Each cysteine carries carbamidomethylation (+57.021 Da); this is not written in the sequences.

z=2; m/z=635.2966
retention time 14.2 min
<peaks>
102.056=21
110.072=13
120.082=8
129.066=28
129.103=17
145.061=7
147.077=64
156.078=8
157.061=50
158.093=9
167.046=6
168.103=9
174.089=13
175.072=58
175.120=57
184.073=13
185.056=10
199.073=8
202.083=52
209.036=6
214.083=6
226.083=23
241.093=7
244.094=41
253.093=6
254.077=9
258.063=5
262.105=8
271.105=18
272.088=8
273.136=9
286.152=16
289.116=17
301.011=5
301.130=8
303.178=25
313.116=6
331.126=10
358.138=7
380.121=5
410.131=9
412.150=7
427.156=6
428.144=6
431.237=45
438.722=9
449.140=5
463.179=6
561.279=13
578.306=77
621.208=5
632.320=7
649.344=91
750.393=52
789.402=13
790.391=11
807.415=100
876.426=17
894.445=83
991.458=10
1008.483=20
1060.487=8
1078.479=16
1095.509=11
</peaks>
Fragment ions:
* 175.120 = y1 +R
* 303.178 = y2 +Q
* 431.237 = y3 +Q
* 578.306 = y4 +F
* 649.344 = y5 +A
* 750.393 = y6 +T
* 807.415 = y7 +G
* 894.445 = y8 +S
* 1008.483 = y9 +N
* 175.072 = b2 +SS
* 262.105 = b3 +S
* 463.179 = b5 +NS
* 158.093 = y1-NH3
* 286.152 = y2-NH3
* 561.279 = y4-NH3
* 632.320 = y5-NH3
* 789.402 = y7-H2O
* 790.391 = y7-NH3
* 438.722 = y8-H2O++
* 991.458 = y9-NH3
* 157.061 = b2-H2O
* 244.094 = b3-H2O
* 358.138 = b4-H2O
* 147.077 = a2
* 145.061 = int. SG
* 174.089 = int. SN-CO
* 184.073 = int. SN-H2O
* 202.083 = int. SN
* 271.105 = int. SSN-H2O
* 289.116 = int. SSN
* 120.082 = F immonium
Top candidate: SSSNSGTAFQQR - 99%
Chemical formula: C50H80N18O21 | Precursor mass error: +3.2 ppm | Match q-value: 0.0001 | Precursor neutral mass: 1268.579 Da | Order taken from the database: none

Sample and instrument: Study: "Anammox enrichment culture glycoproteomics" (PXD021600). The study's record names Candidatus Kuenenia stuttgartensis and Candidatus Brocadia sapporoensis. Sample details: material: enrichment culture biomass. Proteolysis was carried out with trypsin. Mass spectrometer Q Exactive, fragmentation HCD.